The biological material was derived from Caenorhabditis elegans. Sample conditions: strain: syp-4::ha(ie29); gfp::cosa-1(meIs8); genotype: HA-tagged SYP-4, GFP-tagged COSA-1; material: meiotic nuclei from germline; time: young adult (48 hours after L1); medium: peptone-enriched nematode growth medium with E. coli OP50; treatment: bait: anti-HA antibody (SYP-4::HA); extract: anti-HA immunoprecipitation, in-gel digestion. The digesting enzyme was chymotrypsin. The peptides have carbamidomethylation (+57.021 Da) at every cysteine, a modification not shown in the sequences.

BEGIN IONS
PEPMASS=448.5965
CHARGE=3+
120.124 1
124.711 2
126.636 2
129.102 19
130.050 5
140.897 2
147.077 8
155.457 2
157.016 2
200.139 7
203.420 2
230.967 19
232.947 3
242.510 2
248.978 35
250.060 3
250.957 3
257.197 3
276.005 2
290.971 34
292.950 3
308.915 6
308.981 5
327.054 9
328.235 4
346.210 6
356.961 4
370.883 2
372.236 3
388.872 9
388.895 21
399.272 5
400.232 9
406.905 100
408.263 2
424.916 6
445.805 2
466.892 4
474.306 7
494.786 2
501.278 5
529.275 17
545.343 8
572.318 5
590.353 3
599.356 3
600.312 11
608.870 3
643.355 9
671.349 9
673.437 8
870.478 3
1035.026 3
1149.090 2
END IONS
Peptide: RSGVEAAKAKKAQ
Reliability: 0.99
Not ruled out: none close
Modifications: none | Calculated mass: 1342.7681 Da | Intensity explained: 29% | Cleavages seen: 8 of 12 | Species: Caenorhabditis elegans | Order taken from the database: R1-V4, K11-A12
Peaks accounted for: 130.050 = y(1)-NH3, 147.077 = y(1), 328.235 = internal KAK, 346.210 = y(3), 372.236 = a(4), 399.272 = internal AKAK, 400.232 = b(4), 408.263 = y(8)++, 474.306 = y(4), 501.278 = a(5), 529.275 = b(5), 545.343 = y(5), 572.318 = a(6), 590.353 = b(12)-H2O++, 599.356 = b(12)++, 600.312 = b(6), 643.355 = a(7), 671.349 = b(7), 673.437 = y(6), 870.478 = b(9)